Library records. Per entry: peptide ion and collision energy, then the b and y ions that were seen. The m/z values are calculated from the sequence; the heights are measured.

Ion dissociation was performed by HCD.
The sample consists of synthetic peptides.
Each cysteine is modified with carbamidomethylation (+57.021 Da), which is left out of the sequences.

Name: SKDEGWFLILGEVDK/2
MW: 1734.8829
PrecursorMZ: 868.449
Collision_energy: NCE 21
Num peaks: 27
147.113 34 y1
216.134 78 b2
262.140 35 y2
331.161 41 b3
361.208 28 y3
460.204 51 b4
490.251 7 y4
517.225 16 b5
547.272 76 y5
660.356 98 y6
703.305 84 b6
773.440 59 y7
795.396 18 b14^2
824.933 9 y14^2
850.373 63 b7
886.524 74 y8
963.457 43 b8
1033.593 100 y9
1076.541 79 b9
1189.625 54 b10
1219.672 35 y10
1276.694 62 y11
1375.689 28 b12
1405.736 18 y12
1474.758 10 b13
1520.763 52 y13
1589.785 20 b14

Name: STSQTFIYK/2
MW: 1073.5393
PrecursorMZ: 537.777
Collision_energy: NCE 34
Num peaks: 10
147.113 42 y1
189.087 64 b2
310.176 95 y2
400.221 2 y6^2
423.260 30 y3
570.329 27 y4
671.376 59 y5
799.435 23 y6
886.467 100 y7
987.515 2 y8

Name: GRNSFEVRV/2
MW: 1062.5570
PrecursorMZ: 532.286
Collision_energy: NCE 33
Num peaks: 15
118.086 2 y1
214.130 10 b2
274.187 36 y2
328.173 4 b3
346.162 3 b6^2
373.256 66 y3
415.205 4 b4
473.746 18 b8^2
502.298 9 y4
562.273 10 b5
649.367 9 y5
691.316 100 b6
736.399 16 y6
790.384 20 b7
850.442 30 y7

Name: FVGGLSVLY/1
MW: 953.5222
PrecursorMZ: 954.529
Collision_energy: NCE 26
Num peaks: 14
182.081 1 y1
247.144 12 b2
295.165 19 y2
304.166 3 b3
361.187 21 b4
394.234 4 y3
474.271 63 b5
561.303 67 b6
594.350 3 y5
651.371 4 y6
660.372 100 b7
708.393 17 y7
773.456 69 b8
807.461 2 y8

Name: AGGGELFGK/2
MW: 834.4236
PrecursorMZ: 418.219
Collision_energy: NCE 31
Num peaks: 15
129.066 51 b2
147.113 18 y1
186.087 9 b3
204.134 44 y2
243.109 3 b4
325.679 3 y6^2
351.203 59 y3
354.190 6 y7^2
372.151 2 b5
382.701 3 y8^2
464.287 36 y4
593.329 13 y5
650.351 24 y6
707.372 72 y7
764.394 100 y8

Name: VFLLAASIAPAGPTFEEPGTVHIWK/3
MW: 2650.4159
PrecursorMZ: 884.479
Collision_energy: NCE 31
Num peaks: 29
147.113 5 y1
247.144 72 b2
333.192 22 y2
360.228 48 b3
446.276 10 y3
469.266 7 y8^2
473.312 7 b4
544.349 9 b5
583.335 17 y4
615.386 7 b6
682.404 3 y5
770.893 9 y13^2
783.451 3 y6
799.404 17 y14^2
834.923 6 y15^2
840.473 34 y7
883.449 100 y16^2
918.968 47 y17^2
937.525 42 y8
1019.026 6 y19^2
1054.544 6 y20^2
1066.568 9 y9
1090.063 7 y21^2
1146.605 4 y22^2
1195.611 14 y10
1342.679 8 y11
1540.779 11 y13
1597.801 5 y14
1765.891 12 y16